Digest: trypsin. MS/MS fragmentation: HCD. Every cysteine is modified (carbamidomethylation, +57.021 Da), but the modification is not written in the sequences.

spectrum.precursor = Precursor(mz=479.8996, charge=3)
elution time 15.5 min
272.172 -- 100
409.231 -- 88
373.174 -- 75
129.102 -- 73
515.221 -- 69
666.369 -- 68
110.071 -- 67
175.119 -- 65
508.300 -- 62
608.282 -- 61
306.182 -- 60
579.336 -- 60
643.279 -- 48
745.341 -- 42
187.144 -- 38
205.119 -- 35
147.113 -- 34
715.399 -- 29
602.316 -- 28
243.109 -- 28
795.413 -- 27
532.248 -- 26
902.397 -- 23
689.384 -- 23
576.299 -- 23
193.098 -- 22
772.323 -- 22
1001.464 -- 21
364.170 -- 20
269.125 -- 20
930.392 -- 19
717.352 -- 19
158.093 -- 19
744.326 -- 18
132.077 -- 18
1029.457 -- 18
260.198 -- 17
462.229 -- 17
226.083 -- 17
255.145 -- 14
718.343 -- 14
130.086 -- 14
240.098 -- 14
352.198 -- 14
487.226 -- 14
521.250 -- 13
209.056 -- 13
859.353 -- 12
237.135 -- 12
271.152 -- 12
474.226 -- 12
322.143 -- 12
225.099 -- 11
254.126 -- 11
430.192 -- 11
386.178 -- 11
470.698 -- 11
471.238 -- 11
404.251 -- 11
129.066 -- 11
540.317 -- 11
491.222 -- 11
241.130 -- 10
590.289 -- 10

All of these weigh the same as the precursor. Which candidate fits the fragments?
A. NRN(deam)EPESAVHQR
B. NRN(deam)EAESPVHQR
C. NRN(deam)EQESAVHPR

Pick C, NRN(deam)EQESAVHPR.

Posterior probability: 0.95
Matched peaks:
| m/z | ion |
|---|---|
| 110.07 | imm. H |
| 158.09 | y(1)-NH3 |
| 175.12 | y(1) |
| 205.12 | y(3)^2 |
| 237.14 | internal-VH |
| 254.13 | b(2)-NH3 |
| 255.15 | y(2)-NH3 |
| 271.15 | b(2) |
| 272.17 | y(2) |
| 322.14 | b(5)^2 |
| 386.18 | b(3) |
| 409.23 | y(3) |
| 474.23 | precursor-NH3^3 |
| 487.23 | a(4) |
| 508.30 | y(4) |
| 515.22 | b(4) |
| 579.34 | y(5) |
| 643.28 | b(5) |
| 666.37 | y(6) |
| 744.33 | a(6) |
| 772.32 | b(6) |
| 795.41 | y(7) |
| 859.35 | b(7) |
| 902.40 | a(8) |
| 930.39 | b(8) |
| 1001.46 | a(9) |
| 1029.46 | b(9) |